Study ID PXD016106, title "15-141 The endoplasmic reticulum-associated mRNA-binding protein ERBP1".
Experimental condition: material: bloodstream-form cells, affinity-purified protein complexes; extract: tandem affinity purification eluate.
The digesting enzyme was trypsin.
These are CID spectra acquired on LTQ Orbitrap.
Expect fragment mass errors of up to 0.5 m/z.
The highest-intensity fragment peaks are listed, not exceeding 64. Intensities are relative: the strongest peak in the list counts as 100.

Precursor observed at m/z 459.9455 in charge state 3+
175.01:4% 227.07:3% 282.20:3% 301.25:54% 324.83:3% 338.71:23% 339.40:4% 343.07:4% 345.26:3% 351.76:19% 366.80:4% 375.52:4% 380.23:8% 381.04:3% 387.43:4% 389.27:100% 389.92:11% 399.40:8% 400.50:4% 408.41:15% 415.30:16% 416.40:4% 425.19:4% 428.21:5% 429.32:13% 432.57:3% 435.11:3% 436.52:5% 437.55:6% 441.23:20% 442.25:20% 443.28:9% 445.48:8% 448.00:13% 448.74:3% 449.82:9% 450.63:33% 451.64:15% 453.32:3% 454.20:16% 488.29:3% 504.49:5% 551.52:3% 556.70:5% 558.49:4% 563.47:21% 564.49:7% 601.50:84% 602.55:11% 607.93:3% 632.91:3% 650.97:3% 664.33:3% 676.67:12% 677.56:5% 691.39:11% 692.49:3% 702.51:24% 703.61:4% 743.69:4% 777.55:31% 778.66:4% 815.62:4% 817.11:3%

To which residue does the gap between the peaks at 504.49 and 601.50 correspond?
Gap 97.01: proline (P), residue mass 97.05.

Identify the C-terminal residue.
R, arginine.

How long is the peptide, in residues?
Residues: 12.

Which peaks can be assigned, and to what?
  504.49 y4
  601.50 y5 +P
  301.25 y5²⁺
  702.51 y6 +T
  351.76 y6²⁺
  815.62 y7 +I
  408.41 y7²⁺
  563.47 b5
  676.67 b6 +I
  338.71 b6²⁺
  777.55 b7 +T
  389.27 b7²⁺
  399.40 y7-H2O²⁺
  454.20 precursor-H2O³⁺
  564.49 b5 13C
  677.56 b6 13C
  703.61 y6 13C
  778.66 b7 13C

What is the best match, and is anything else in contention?
RPPIVITPETVR, probability 0.99